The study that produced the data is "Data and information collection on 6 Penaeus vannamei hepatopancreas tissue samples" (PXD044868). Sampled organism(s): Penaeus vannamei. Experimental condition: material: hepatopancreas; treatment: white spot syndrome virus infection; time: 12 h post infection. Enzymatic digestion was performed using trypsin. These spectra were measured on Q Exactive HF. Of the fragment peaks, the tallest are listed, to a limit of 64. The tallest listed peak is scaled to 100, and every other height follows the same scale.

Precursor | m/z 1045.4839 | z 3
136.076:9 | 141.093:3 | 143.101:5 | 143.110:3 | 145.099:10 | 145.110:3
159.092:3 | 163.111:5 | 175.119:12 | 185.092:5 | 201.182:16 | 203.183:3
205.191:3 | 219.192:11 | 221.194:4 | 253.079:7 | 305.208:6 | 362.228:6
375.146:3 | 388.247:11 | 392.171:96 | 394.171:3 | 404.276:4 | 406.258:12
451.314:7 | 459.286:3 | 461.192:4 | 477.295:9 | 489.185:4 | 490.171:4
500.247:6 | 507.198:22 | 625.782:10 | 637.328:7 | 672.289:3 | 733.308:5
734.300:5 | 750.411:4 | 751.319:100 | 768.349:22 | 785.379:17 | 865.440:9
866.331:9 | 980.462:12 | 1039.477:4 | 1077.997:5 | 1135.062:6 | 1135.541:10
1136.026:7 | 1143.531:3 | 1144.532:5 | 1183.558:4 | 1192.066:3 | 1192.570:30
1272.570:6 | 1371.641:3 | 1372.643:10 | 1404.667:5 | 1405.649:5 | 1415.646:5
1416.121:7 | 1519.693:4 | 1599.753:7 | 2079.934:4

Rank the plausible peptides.
(+304.21)-TAC(+57.02)IDDYEVIDIGDRLDDPFN(+0.98)GC(+57.02)R (0.99)

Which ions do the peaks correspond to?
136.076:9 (Y immonium) | 141.093:3 (unknown) | 143.101:5 (unknown) | 143.110:3 (unknown) | 145.099:10 (unknown) | 145.110:3 (unknown)
159.092:3 (unknown) | 163.111:5 (unknown) | 175.119:12 (y1) | 185.092:5 (unknown) | 201.182:16 (unknown) | 203.183:3 (unknown)
205.191:3 (unknown) | 219.192:11 (unknown) | 221.194:4 (unknown) | 253.079:7 (unknown) | 305.208:6 (unknown) | 362.228:6 (unknown)
375.146:3 (y3-17) | 388.247:11 (unknown) | 392.171:96 (y3) | 394.171:3 (unknown) | 404.276:4 (unknown) | 406.258:12 (b1)
451.314:7 (unknown) | 459.286:3 (b2-18) | 461.192:4 (unknown) | 477.295:9 (b2) | 489.185:4 (y4-18) | 490.171:4 (y4-17)
500.247:6 (internal DRLD) | 507.198:22 (y4) | 625.782:10 (y10^2) | 637.328:7 (b3) | 672.289:3 (unknown) | 733.308:5 (unknown)
734.300:5 (unknown) | 750.411:4 (b4) | 751.319:100 (y6) | 768.349:22 (y13^2) | 785.379:17 (unknown) | 865.440:9 (b5)
866.331:9 (unknown) | 980.462:12 (b6) | 1039.477:4 (prec-18^3) | 1077.997:5 (y18^2) | 1135.062:6 (unknown) | 1135.541:10 (unknown)
1136.026:7 (unknown) | 1143.531:3 (b7) | 1144.532:5 (unknown) | 1183.558:4 (b18-18^2) | 1192.066:3 (unknown) | 1192.570:30 (b18^2)
1272.570:6 (b8) | 1371.641:3 (b9) | 1372.643:10 (unknown) | 1404.667:5 (unknown) | 1405.649:5 (unknown) | 1415.646:5 (unknown)
1416.121:7 (unknown) | 1519.693:4 (unknown) | 1599.753:7 (b11) | 2079.934:4 (unknown)